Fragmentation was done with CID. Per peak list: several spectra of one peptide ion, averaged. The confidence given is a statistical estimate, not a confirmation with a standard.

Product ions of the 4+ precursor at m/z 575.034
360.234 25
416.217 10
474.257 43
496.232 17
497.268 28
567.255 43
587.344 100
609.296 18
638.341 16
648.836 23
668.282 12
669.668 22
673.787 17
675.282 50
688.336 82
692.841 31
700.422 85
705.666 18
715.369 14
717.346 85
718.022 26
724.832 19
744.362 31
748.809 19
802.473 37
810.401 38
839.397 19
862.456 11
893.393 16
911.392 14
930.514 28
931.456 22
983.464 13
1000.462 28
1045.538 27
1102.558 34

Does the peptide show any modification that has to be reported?
No, none.

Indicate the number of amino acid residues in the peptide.
22 amino acid residues.

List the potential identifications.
{"FSGGSLEHVSGHGDETLLDIAR": 0.99}

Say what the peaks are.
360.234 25 ?
416.217 10 ?
474.257 43 y(4)
496.232 17 ?
497.268 28 ?
567.255 43 ?
587.344 100 y(5)
609.296 18 ?
638.341 16 ?
648.836 23 ?
668.282 12 ?
669.668 22 ?
673.787 17 ?
675.282 50 b(14)-H2O^2
688.336 82 y(20)^3
692.841 31 ?
700.422 85 y(6)
705.666 18 ?
715.369 14 ?
717.346 85 y(21)^3
718.022 26 ?
724.832 19 ?
744.362 31 ?
748.809 19 b(15)^2
802.473 37 ?
810.401 38 y(15)^2
839.397 19 ?
862.456 11 ?
893.393 16 ?
911.392 14 ?
930.514 28 y(8)
931.456 22 y(17)^2
983.464 13 ?
1000.462 28 ?
1045.538 27 y(9)
1102.558 34 y(10)

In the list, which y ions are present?
y4, y5, y6, y8, y9, y10, y15, y17, y20 and y21.

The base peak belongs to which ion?
At m/z 587.344: y(5), corresponding to the last 5 residues (LDIAR), charge 1+.

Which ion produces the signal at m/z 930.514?
m/z 930.514 represents y(8), namely the last 8 residues (ETLLDIAR), charge 1+.

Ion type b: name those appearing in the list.
b15.